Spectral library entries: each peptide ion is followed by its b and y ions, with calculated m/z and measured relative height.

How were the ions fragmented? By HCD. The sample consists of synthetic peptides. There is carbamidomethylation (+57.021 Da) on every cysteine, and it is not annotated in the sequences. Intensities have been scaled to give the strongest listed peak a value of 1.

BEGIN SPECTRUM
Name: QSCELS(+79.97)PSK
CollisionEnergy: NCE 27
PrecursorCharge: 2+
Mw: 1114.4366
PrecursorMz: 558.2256
mass	Relative	Ion
147.113	0.49	y1
216.098	0.31	b2
234.145	0.17	y2
331.198	0.77	y3
450.680	0.26	y7 2+
498.196	1.00	y4
611.280	0.52	y5
740.323	0.39	y6
900.353	0.41	y7
987.385	0.36	y8
END SPECTRUM

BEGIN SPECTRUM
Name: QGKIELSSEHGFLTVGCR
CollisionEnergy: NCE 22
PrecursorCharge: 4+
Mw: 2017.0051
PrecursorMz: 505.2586
mass	Relative	Ion
196.589	0.05	y3 2+
246.123	0.17	y4 2+
296.647	0.12	y5 2+
335.150	0.05	y2
335.200	0.04	b6 2+
353.189	0.01	y6 2+
370.524	0.03	b10 3+
389.532	0.03	b11 3+
392.171	1.00	y3
438.554	0.10	b12 3+
476.249	0.03	b13 3+
491.239	0.55	y4
509.932	0.09	b14 3+
523.764	0.01	y9 2+
556.309	0.04	b5
583.794	0.04	b11 2+
592.287	0.32	y5
630.656	0.08	y17 3+
631.801	0.09	y11 2+
657.328	0.24	b12 2+
675.317	0.19	y12 2+
705.371	0.32	y6
713.870	0.33	b13 2+
731.859	0.06	y13 2+
764.394	0.27	b14 2+
796.380	0.03	y14 2+
909.461	0.03	y8
END SPECTRUM

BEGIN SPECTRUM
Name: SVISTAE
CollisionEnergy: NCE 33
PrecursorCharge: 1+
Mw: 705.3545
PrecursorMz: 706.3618
mass	Relative	Ion
148.060	0.22	y1
187.108	1.00	b2
219.098	0.65	y2
300.192	0.64	b3
320.145	0.19	y3
387.224	0.18	b4
407.177	0.18	y4
520.261	0.12	y5
END SPECTRUM

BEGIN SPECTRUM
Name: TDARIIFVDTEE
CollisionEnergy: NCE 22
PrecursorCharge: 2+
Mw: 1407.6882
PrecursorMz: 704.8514
mass	Relative	Ion
148.060	0.40	y1
217.082	0.10	b2
277.103	0.31	y2
378.151	0.17	y3
458.766	0.10	b8 2+
493.178	0.40	y4
516.280	0.17	b9 2+
557.304	0.05	b5
566.803	0.25	b10 2+
592.246	0.26	y5
631.325	0.24	b11 2+
670.388	0.61	b6
739.314	0.33	y6
817.457	0.32	b7
916.525	1.00	b8
1031.552	0.39	b9
1132.600	0.36	b10
1261.642	0.16	b11
END SPECTRUM

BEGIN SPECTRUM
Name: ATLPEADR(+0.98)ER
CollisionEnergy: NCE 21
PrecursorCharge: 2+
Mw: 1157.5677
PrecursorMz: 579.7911
mass	Relative	Ion
173.092	0.03	b2
286.176	0.03	b3
437.207	1.00	y7 2+
493.749	0.30	y8 2+
576.274	0.02	y4
647.311	0.02	y5
776.353	0.02	y6
873.406	0.44	y7
986.490	0.02	y8
END SPECTRUM

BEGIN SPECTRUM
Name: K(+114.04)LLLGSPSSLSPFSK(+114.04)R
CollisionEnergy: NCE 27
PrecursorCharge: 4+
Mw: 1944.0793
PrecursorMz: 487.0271
mass	Relative	Ion
175.119	0.06	y1
252.648	0.05	y3 2+
291.702	0.03	b4 2+
356.229	0.20	b2
363.729	0.03	b6 2+
374.709	0.81	y5 2+
407.219	0.37	y10 3+
417.257	0.08	y2
418.225	0.17	y6 2+
436.230	0.04	y11 3+
455.237	0.05	y12 3+
469.313	0.69	b3
504.289	0.71	y3
518.283	0.05	y8 2+
561.799	0.11	y9 2+
582.397	0.12	b4
599.346	0.03	b11 2+
610.325	1.00	y10 2+
639.419	0.39	b5
651.357	0.39	y4
653.841	0.07	y11 2+
682.352	0.12	y12 2+
726.451	0.46	b6
738.894	0.07	y13 2+
748.410	0.95	y5
835.442	0.49	y6
948.526	0.09	y7
997.568	0.03	b9
1035.558	0.08	y8
1122.590	0.07	y9
END SPECTRUM

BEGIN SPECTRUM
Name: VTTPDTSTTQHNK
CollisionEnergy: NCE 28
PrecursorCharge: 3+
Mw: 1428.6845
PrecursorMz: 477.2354
mass	Relative	Ion
147.113	0.03	y1
201.123	0.16	b2
261.156	0.06	y2
364.688	0.02	y6 2+
398.215	0.05	y3
408.204	0.01	y7 2+
458.728	0.06	y8 2+
516.241	0.08	y9 2+
526.273	0.03	y4
564.768	1.00	y10 2+
615.298	0.61	b6
627.321	0.07	y5
665.815	0.10	y12 2+
728.369	0.06	y6
815.401	0.07	y7
916.448	0.08	y8
1031.475	0.07	y9
1032.484	0.03	b10
1128.528	0.07	y10
END SPECTRUM

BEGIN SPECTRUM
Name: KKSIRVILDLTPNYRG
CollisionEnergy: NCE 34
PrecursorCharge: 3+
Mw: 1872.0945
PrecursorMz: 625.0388
mass	Relative	Ion
129.102	0.84	b2 2+
257.197	0.07	b2
303.653	0.28	y5 2+
354.177	0.06	y6 2+
413.287	0.08	b7 2+
469.829	0.09	b8 2+
509.247	0.10	y4
527.343	0.17	b9 2+
583.885	0.15	b10 2+
606.299	1.00	y5
634.408	0.11	b11 2+
707.347	0.23	y6
765.444	0.06	y13 2+
808.960	0.90	y14 2+
820.431	0.33	y7
873.007	0.65	y15 2+
935.458	0.16	y8
1048.542	0.08	y9
1053.678	0.16	b9
1166.762	0.09	b10
END SPECTRUM

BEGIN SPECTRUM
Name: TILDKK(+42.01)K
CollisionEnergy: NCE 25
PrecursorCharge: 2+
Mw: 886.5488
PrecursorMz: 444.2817
mass	Relative	Ion
147.113	0.03	y1
215.139	0.33	b2
317.218	0.06	y2
328.223	0.01	b3
337.216	0.28	y5 2+
393.758	0.08	y6 2+
445.313	0.09	y3
560.340	0.17	y4
673.424	1.00	y5
741.451	0.02	b6
END SPECTRUM